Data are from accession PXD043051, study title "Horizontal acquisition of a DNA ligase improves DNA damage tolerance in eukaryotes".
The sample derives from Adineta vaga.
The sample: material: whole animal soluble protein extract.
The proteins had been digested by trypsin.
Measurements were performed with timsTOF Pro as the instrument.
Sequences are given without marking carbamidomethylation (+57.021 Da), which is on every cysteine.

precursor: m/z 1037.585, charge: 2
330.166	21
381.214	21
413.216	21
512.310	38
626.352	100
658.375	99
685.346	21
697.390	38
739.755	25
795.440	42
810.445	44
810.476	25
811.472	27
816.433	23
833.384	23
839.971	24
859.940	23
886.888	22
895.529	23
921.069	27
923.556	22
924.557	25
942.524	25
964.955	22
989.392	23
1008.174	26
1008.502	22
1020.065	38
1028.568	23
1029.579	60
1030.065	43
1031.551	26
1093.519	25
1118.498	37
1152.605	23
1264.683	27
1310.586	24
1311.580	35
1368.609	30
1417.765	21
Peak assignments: nothing assigned
Suggested sequence: unidentified